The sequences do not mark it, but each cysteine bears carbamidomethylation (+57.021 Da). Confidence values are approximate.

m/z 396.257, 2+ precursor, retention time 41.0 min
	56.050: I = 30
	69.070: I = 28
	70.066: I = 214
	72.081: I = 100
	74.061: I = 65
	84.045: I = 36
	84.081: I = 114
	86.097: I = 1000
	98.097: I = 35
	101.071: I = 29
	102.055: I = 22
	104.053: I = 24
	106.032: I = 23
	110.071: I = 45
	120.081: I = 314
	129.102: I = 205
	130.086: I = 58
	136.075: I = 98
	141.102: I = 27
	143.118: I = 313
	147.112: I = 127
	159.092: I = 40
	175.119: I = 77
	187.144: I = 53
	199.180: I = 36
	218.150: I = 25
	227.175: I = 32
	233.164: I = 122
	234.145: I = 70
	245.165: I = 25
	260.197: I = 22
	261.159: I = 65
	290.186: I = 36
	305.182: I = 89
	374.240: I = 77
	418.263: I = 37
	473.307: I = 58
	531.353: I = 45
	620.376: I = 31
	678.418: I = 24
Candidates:
1) LFIIASK [0.75]
2) IFLIASK [0.20]
Leucine and isoleucine cannot be told apart here.
Precursor neutral mass: 790.499 Da
Annotated peaks (first sequence): 147.112 is y1, 234.145 is y2, 305.182 is y3, 418.263 is y4, 531.353 is y5, 678.418 is y6, 261.159 is b2, 374.240 is b3, 129.102 is y1-H2O, 130.086 is y1-NH3, 233.164 is a2, 199.180 is internal-II-CO, 227.175 is internal-II, 84.081 is immonium K-NH3, 86.097 is immonium L/I, 120.081 is immonium F

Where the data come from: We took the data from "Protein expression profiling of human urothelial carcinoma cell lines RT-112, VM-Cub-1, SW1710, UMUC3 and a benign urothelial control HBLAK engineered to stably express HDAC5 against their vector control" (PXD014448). The sample derives from Homo sapiens. Digestion: trypsin. The spectra come from Q Exactive, and fragmentation was by HCD.